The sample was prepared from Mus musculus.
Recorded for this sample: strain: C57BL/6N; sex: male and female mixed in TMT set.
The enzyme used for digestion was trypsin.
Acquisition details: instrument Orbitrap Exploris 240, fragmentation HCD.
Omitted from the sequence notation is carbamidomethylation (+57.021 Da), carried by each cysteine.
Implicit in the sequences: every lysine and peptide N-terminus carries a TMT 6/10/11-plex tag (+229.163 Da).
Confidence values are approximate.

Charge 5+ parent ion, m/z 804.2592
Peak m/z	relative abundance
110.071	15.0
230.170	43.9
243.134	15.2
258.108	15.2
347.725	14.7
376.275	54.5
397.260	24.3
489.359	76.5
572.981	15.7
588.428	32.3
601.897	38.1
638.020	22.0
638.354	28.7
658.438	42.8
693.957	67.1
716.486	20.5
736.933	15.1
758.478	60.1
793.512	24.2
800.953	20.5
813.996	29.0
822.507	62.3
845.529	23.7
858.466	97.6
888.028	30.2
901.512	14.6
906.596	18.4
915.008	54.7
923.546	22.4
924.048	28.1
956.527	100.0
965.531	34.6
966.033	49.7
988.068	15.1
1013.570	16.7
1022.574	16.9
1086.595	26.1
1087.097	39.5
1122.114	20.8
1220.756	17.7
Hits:
1. IHTIVISVQHNEDITLEAMQEALKEQVIK (0.99)
PTMs: only the fixed ones
Molecular formula: C170[13C]12H305N42[15N]3O53S
Theoretical neutral mass: 4016.2589 Da
Precursor error: +0.2 ppm
Matched intensity: 92%
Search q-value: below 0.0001
Protein match: S-adenosylmethionine synthase isoform type-1 (Mat1a, Q91X83)
Protein positions: 201-229
Protein's organism: Mus musculus
Labelled peaks: 110.071 is immonium H; 230.170 is whole tag; 243.134 is int. LE; 258.108 is int. QE; 347.725 is b(4)++; 376.275 is y(1)+; 397.260 is b(5)++; 489.359 is y(2)+; 588.428 is y(3)+; 601.897 is y(6)++; 658.438 is y(7)++; 693.957 is y(8)++; 716.486 is y(4)+; 758.478 is y(9)++; 793.512 is b(5)+; 800.953 is b(12)++; 813.996 is y(10)-NH3++; 822.507 is y(10)++; 845.529 is y(5)+; 858.466 is b(13)++; 888.028 is y(11)++; 906.596 is b(6)+; 915.008 is b(14)++; 923.546 is y(12)++; 924.048 is y(12)++ iso1; 956.527 is b(15)-H2O++; 965.531 is b(15)++; 966.033 is b(15)++ iso1; 988.068 is y(13)++; 1013.570 is b(16)-NH3++; 1086.595 is b(17)++; 1087.097 is b(17)++ iso1; 1122.114 is b(18)++; 1220.756 is b(9)+